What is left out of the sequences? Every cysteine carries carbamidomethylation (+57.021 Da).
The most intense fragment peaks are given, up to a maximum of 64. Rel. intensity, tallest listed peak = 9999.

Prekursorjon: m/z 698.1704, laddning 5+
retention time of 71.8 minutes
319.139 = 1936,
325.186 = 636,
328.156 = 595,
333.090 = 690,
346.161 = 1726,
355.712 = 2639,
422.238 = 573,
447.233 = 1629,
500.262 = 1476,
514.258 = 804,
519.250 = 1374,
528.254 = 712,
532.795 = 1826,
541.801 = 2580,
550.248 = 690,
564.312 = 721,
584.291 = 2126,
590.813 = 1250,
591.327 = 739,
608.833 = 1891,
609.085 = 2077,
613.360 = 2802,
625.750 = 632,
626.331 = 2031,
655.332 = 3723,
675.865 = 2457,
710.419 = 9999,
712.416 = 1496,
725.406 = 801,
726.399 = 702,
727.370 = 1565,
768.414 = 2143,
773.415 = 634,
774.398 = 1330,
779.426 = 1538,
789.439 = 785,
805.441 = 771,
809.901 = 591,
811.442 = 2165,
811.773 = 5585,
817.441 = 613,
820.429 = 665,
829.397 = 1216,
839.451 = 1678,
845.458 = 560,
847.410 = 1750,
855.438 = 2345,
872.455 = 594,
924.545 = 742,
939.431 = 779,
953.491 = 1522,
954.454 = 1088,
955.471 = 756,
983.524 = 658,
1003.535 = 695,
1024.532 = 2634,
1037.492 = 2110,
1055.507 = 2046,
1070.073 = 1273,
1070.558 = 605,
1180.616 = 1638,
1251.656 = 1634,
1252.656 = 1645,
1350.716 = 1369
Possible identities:
- AHHFGKEFTPPVQAAYQKVVAGVANALAHKYH [high]
Modifications: none | Bond coverage: 20 of 31 | Protein: Hemoglobin subunit beta (HBB, P68871) | Protein positions: 116-147 | Protein's organism: Homo sapiens | Neutral mass: 3485.816 Da
Ions assigned: 319.139: y2, 325.186: int. PVQ, 346.161: b3, 422.238: int. PPVQ, 447.233: y3, 500.262: int. AHKY, 519.250: b9-H2O++, 528.254: b9++, 550.248: b5, 564.312: int. PPVQAA, 584.291: y4, 590.813: y11++, 626.331: y12++, 655.332: y5, 675.865: y13++, 725.406: y14++, 768.414: y6, 774.398: b14++, 789.439: y15++, 809.901: b15++, 811.442: y23+++, 811.773: y23+++ 13C, 839.451: y7, 872.455: p++++, 953.491: y8, 954.454: b8, 955.471: b17++, 1024.532: y9, 1037.492: b9-H2O, 1055.507: b9, 1070.073: y20++, 1180.616: y11, 1251.656: y12, 1252.656: y12 13C, 1350.716: y13

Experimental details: Material from Homo sapiens was analysed. Conditions of this sample: material: urine; method: MStern blot, Q Exactive, 75 min gradient, DDA. Fragmented by HCD.